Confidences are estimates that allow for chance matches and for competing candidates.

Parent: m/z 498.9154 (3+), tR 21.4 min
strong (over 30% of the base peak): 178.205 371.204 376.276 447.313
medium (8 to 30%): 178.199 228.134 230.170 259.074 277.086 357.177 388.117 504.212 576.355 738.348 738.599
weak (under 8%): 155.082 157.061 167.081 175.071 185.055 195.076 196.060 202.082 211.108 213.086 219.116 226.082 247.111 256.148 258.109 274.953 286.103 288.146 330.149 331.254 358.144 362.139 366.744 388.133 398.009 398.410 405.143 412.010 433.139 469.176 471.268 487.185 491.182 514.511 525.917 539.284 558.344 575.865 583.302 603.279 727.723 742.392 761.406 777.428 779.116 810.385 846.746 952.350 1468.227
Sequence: VQEM[Oxidation]VDSNEAK[TMT6plex]
Confidence: 99%
Modifications: oxidation on M4 and a TMT 6/10/11-plex tag on K11 | Calculated monoisotopic mass: 1493.7235 Da | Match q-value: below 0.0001 | Species: Mus musculus | Precursor neutral mass: 1493.724 Da
Explained peaks:
y1: 376.276
y2: 447.313
intact tag: 230.170
b3: 357.177
y3: 576.355
b2: 228.134
EM[Oxidation]-H2O internal: 259.074
b4: 504.212
EM[Oxidation] internal: 277.086
y3-H2O: 558.344
M[Oxidation]VD internal: 362.139
QEM[Oxidation] internal: 405.143
M[Oxidation]V-CO internal: 219.116
QE internal: 258.109
SN internal: 202.082
b2-NH3: 211.108
y5: 777.428
M[Oxidation]V internal: 247.111
b5-CH4SO: 539.284
b5: 603.279
b4-NH3: 487.185
EM[Oxidation]VD internal: 491.182

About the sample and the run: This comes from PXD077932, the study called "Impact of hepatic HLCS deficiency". The sample was taken from Mus musculus. Sample details: run type: fraction series; material: liver; genotype: Hlcs floxed; time: 24 h fasted; tmt mix: eGFP-injected control and iCre-injected Hlcs liver knockout; fraction: 23. Proteolysis: trypsin. Acquisition details: instrument Orbitrap Fusion Lumos, fragmentation HCD.